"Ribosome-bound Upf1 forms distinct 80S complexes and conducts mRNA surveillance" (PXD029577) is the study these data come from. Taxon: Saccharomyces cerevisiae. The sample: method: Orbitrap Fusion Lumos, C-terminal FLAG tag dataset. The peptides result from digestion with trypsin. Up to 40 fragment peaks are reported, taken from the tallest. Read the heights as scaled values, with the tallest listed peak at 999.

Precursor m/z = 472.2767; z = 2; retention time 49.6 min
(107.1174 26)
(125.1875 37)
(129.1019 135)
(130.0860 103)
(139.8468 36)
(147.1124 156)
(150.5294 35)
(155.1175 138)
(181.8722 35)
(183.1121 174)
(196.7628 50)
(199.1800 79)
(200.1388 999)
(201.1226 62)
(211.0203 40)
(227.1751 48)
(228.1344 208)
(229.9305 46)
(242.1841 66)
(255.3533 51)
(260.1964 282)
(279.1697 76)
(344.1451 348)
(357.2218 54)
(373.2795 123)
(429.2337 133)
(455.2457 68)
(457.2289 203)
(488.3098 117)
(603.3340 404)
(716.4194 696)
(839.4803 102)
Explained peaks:
m/z 147.1124: y1 +K
m/z 260.1964: y2 +L
m/z 373.2795: y3 +I
m/z 488.3098: y4 +D
m/z 603.3340: y5 +D
m/z 716.4194: y6 +I
m/z 228.1344: b2 +NL
m/z 129.1019: y1-H2O
m/z 130.0860: y1-NH3
m/z 242.1841: y2-H2O
m/z 200.1388: a2
m/z 199.1800: internal LI-CO
m/z 227.1751: internal LI
m/z 344.1451: internal IDD
m/z 457.2289: internal LIDD
Shortlist:
#1 NLIDDILK: 99%
Mods: none; Error: +0.3 ppm; Cleavages seen: 6 of 7; From protein: DNA mismatch repair protein MSH1, mitochondrial (MSH1, P25846); Residues: 509-516; Order not shown by the fragments: N1-L2